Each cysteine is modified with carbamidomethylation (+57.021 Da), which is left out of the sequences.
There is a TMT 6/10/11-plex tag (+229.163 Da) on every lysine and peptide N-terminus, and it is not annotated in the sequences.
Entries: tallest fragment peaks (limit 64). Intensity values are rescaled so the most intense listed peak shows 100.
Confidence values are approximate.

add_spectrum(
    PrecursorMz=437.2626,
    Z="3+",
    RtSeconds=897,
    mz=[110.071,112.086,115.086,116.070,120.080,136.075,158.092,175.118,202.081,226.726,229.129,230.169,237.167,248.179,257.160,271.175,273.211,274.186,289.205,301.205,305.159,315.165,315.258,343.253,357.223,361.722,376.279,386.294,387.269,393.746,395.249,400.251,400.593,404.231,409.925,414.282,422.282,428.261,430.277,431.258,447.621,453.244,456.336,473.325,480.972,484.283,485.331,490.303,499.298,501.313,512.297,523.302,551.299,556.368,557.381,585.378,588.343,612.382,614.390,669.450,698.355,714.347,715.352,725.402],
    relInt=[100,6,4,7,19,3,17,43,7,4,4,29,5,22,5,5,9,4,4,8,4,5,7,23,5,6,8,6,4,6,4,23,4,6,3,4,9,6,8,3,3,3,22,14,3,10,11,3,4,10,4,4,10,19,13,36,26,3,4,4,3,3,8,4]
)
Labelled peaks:
| m/z | ion |
|---|---|
| 175.12 | y1 |
| 274.19 | y2 |
| 387.27 | y3 |
| 501.31 | y4 |
| 588.34 | y5 |
| 725.40 | y6 |
| 343.25 | b1 |
| 456.34 | b2 |
| 585.38 | b3 |
| 361.72 | b4(2+) |
| 158.09 | y1-NH3 |
| 257.16 | y2-NH3 |
| 315.26 | a1 |
| 557.38 | a3 |
| 431.26 | prec-H2O(3+) |
| 202.08 | internal-SN |
| 315.17 | internal-SNL |
| 110.07 | imm(H) |
| 112.09 | imm(R-NH3) |
| 230.17 | tag ion |
Peptide candidates:
1) LLEHSNLVR (prob. 99%)
Modified residues: only the fixed ones
Chemical formula: C55[13C]4H101N16[15N]O16

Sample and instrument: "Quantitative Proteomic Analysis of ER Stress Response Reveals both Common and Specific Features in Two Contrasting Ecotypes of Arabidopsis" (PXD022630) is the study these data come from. Species of origin: Arabidopsis thaliana. Digestion protease: trypsin. MS instrument: Q Exactive | fragmentation: HCD.